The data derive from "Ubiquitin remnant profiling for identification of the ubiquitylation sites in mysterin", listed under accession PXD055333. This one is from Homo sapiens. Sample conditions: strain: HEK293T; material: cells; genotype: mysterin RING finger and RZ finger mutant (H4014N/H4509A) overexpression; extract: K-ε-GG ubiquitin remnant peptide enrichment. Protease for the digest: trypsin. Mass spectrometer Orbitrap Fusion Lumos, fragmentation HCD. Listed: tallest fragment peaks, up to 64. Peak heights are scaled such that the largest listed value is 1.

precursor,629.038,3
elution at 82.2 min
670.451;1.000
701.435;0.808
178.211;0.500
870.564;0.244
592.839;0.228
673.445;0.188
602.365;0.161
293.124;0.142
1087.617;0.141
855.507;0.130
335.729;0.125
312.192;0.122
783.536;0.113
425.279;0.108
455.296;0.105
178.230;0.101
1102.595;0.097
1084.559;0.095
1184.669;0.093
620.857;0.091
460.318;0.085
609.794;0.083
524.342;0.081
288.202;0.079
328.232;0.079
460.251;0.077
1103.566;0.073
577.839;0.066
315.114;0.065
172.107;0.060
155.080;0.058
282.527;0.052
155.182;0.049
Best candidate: K(+114.04)IVFVPGC(+57.02)SIPLTIVK (prob. 0.99)
PTMs: a diglycine remnant of ubiquitin on K1 and carbamidomethylation on C8 | Elemental formula: C88H149N21O22S | Monoisotopic mass: 1884.0907 Da | Intensity explained: 68% | Cleavages seen: 8 of 15 | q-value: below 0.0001 | Protein: Arginine--tRNA ligase, cytoplasmic (RARS1, P54136) | Observed mass: 1884.092 Da | Order not shown by the fragments: K1-V3, P11-K16
Fragment matches: int(PG) 155.080 | int(PLT) 312.192 | int(PGC(+57.02)) 315.114 | a2+ 328.232 | y6++ 335.729 | int(IPLT) 425.279 | b3+ 455.296 | int(PLTIV) 524.342 | y11++ 592.839 | b4+ 602.365 | y6+ 670.451 | b5+ 701.435 | y7+ 783.536 | b7+ 855.507 | y8+ 870.564 | b9-H2O+ 1084.559 | y10+ 1087.617 | y11+ 1184.669